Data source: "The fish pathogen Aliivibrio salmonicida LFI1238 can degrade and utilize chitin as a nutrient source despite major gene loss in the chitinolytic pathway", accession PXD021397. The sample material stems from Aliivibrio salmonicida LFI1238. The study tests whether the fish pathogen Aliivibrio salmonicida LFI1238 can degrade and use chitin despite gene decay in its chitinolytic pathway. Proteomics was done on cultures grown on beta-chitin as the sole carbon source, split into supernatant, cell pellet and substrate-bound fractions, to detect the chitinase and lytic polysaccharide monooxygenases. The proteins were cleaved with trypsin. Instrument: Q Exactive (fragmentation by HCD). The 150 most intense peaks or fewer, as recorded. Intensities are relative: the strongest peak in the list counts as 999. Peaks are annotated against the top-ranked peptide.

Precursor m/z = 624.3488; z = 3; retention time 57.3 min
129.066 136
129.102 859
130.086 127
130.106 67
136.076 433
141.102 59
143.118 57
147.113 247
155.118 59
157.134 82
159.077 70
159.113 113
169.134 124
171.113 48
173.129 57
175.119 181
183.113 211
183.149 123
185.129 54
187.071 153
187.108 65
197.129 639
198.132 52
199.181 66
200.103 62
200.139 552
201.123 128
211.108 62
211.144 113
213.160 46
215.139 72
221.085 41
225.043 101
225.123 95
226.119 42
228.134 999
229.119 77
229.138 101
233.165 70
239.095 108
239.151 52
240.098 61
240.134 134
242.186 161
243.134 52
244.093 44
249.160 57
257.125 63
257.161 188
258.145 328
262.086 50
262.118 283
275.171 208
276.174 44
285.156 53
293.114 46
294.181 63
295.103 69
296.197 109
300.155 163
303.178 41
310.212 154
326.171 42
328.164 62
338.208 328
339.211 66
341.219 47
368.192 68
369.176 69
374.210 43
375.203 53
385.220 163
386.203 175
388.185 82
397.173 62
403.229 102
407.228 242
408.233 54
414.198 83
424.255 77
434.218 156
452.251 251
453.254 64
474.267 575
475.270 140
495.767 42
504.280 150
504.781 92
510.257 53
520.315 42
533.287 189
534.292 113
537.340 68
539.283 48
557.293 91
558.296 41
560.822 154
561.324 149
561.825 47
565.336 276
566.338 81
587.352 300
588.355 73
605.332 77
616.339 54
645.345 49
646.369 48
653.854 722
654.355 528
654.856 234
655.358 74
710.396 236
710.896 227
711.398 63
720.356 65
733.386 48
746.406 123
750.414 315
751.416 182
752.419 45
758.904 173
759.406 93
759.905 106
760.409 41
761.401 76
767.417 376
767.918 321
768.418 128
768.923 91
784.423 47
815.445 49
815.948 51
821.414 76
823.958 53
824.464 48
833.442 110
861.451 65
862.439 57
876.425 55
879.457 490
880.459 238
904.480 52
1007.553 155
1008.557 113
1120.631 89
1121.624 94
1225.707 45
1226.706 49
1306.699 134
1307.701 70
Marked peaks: 129.102 (y1-H2O); 130.086 (y1-NH3); 130.106 (y1-H2O isotope); 136.076 (imm(Y)); 143.118 (int IG-CO); 147.113 (y1); 157.134 (int LA-CO); 159.077 (int GE-CO); 171.113 (int IG); 185.129 (int LA); 187.071 (int GE); 197.129 (a2); 198.132 (a2 isotope); 200.103 (int AQ); 200.139 (int IN-CO); 215.139 (int EL-CO); 225.123 (b2); 228.134 (int IN); 229.138 (int IN isotope); 242.186 (int LK); 243.134 (int EL); 257.125 (int QQ); 257.161 (y2-H2O); 258.145 (y2-NH3); 275.171 (y2); 276.174 (y2 isotope); 285.156 (int NIG); 293.114 (int EY); 294.181 (y5++); 300.155 (int IGE); 310.212 (a3); 328.164 (int AQQ); 338.208 (b3); 339.211 (b3 isotope); 341.219 (int IIN); 385.220 (y3-H2O); 386.203 (y3-NH3); 403.229 (y3); 414.198 (int NIGE); 424.255 (a4); 452.251 (b4); 453.254 (b4 isotope); 474.267 (y4); 475.270 (y4 isotope); 495.767 (y8-NH3++); 504.280 (y8++); 504.781 (y8++ isotope); 534.292 (int LKEY); 537.340 (a5); 560.822 (y9++); 561.324 (y9++ isotope); 561.825 (y9++ 2nd isotope); 565.336 (b5); 566.338 (b5 isotope); 587.352 (y5); 588.355 (y5 isotope); 605.332 (b6-NH3); 616.339 (y10-H2O++); 645.345 (y11-NH3++); 653.854 (y11++); 654.355 (y11++ isotope); 654.856 (y11++ 2nd isotope); 655.358 (y11++ 3rd isotope); 710.396 (y12++); 710.896 (y12++ isotope); 711.398 (y12++ 2nd isotope); 733.386 (b7-H2O); 750.414 (y6); 751.416 (y6 isotope); 752.419 (y6 2nd isotope); 758.904 (y13-NH3++); 759.406 (y13-NH3++ isotope); 759.905 (y13-NH3++ 2nd isotope); 760.409 (y13-NH3++ 3rd isotope); 767.417 (y13++); 767.918 (y13++ isotope); 768.418 (y13++ 2nd isotope); 768.923 (y13++ 3rd isotope); 815.445 (y14-NH3++); 815.948 (y14-NH3++ isotope); 823.958 (y14++); 824.464 (y14++ isotope); 861.451 (y7-H2O); 862.439 (y7-NH3); 879.457 (y7); 880.459 (y7 isotope); 1007.553 (y8); 1008.557 (y8 isotope); 1120.631 (y9); 1121.624 (b10); 1306.699 (y11); 1307.701 (y11 isotope)
Peptide candidates:
* (pyro)-QIINIGELKEYLAQQK, probability 0.99
PTMs: cyclisation to pyroglutamate on the N-terminus
Calculated mass: 1870.0200 Da
Matched intensity: 76%
Precursor neutral mass: 1870.025 Da
Residues the ladder does not order: Q1-I2, G6-E7